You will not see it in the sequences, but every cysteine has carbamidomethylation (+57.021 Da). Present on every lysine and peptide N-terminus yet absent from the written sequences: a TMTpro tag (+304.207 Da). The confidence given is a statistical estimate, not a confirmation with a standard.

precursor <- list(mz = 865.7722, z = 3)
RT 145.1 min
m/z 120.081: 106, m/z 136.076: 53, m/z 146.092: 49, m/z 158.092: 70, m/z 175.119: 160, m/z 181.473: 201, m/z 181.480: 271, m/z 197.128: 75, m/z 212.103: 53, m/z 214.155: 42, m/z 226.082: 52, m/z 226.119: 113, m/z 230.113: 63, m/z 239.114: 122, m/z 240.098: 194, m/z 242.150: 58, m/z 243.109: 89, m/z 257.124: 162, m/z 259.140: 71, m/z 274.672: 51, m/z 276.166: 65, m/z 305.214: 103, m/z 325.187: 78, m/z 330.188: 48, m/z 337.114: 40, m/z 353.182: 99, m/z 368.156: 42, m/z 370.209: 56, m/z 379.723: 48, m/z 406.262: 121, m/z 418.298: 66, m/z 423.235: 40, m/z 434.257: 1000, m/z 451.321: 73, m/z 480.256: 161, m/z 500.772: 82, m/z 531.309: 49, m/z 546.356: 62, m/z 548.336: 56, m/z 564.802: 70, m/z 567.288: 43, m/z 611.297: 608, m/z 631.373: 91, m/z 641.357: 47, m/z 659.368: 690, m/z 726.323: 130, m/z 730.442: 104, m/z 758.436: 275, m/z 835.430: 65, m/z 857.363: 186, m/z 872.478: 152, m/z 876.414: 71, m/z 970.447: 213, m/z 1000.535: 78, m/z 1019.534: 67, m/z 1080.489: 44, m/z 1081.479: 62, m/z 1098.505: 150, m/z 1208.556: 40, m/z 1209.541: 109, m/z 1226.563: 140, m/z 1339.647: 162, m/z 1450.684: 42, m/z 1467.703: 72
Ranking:
#1 EPQVNQQQLQQLMDMGFTR | 99%
Modified residues: only the fixed ones | Calculated monoisotopic mass: 2594.2906 Da
Peak identities:
mz,ion
120.08,imm F
158.09,y1-NH3
175.12,y1
214.16,int(QL-CO)
226.12,int(PQ)
242.15,int(QL)
243.11,int(NQ)
257.12,int(QQ)
259.14,y2-NH3
276.17,y2
305.21,whole tag
325.19,int(PQV)
370.21,int(QQL)
406.26,a1
423.24,y3
434.26,b1
480.26,y4
531.31,b2
567.29,int(PQVNQ)
611.30,y5
631.37,a3
641.36,b3-H2O
659.37,b3
726.32,y6
730.44,a4
758.44,b4
857.36,y7
872.48,b5
970.45,y8
1000.54,b6
1080.49,y9-H2O
1081.48,y9-NH3
1098.51,y9
1208.56,y10-H2O
1209.54,y10-NH3
1226.56,y10
1339.65,y11
1450.68,y12-NH3
1467.70,y12

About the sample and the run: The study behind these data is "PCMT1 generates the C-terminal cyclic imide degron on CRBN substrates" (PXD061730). The study covers Homo sapiens and Mus musculus. Sample details: run type: fraction series; material: hippocampus; tmt channels: wild type and Crbn knockout mice (4 each); fraction: 14. Protein cleavage by trypsin. Note that the data were acquired on Orbitrap Eclipse with HCD fragmentation.